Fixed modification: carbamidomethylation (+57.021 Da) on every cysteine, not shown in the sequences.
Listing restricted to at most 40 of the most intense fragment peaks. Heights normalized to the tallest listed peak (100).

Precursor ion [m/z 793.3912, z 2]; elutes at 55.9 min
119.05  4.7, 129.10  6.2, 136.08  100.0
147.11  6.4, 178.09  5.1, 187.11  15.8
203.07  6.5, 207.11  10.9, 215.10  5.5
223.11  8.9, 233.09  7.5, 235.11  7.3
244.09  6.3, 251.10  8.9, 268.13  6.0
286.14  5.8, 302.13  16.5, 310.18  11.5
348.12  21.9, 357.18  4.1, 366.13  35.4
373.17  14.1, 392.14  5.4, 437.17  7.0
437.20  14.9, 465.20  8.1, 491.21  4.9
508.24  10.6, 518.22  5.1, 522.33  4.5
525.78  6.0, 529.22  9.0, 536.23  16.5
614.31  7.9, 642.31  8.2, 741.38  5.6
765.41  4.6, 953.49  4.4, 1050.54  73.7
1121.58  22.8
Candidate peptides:
  YSDVAPSTGGELVYK 99%
Modifications: none
Chemical formula: C71H108N16O25
Theoretical neutral mass: 1584.7672 Da
Matched intensity: 86%
Cleavages seen: 9 of 14
Order not shown by the fragments: Y1-S2, S7-T8, G9-E11, L12-V13
What each peak is:
119.05  4.7 [none], 129.10  6.2 [y1-H2O+], 136.08  100.0 [immonium Y]
147.11  6.4 [y1+], 178.09  5.1 [none], 187.11  15.8 [DV-CO internal]
203.07  6.5 [SD internal], 207.11  10.9 [none], 215.10  5.5 [DV internal]
223.11  8.9 [a2+], 233.09  7.5 [b2-H2O+], 235.11  7.3 [none]
244.09  6.3 [GGE internal], 251.10  8.9 [b2+], 268.13  6.0 [none]
286.14  5.8 [DVA internal], 302.13  16.5 [SDV internal], 310.18  11.5 [y2+]
348.12  21.9 [b3-H2O+], 357.18  4.1 [APST internal], 366.13  35.4 [b3+]
373.17  14.1 [SDVA internal], 392.14  5.4 [none], 437.17  7.0 [none]
437.20  14.9 [a4+], 465.20  8.1 [b4+], 491.21  4.9 [none]
508.24  10.6 [a5+], 518.22  5.1 [b5-H2O+], 522.33  4.5 [y4+]
525.78  6.0 [y10++], 529.22  9.0 [PSTGGE internal], 536.23  16.5 [b5+]
614.31  7.9 [none], 642.31  8.2 [none], 741.38  5.6 [none]
765.41  4.6 [y7+], 953.49  4.4 [y9+], 1050.54  73.7 [y10+]
1121.58  22.8 [y11+]

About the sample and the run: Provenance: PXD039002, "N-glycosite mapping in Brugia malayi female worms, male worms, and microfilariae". Organism of origin: Brugia malayi. Conditions of this sample: material: microfilariae; time: microfilariae; treatment: PNGase F deglycosylation in 18O water; extract: total tryptic peptides (no enrichment). Proteins were cut into peptides with trypsin. Mass spectrometer Q Exactive, fragmentation HCD.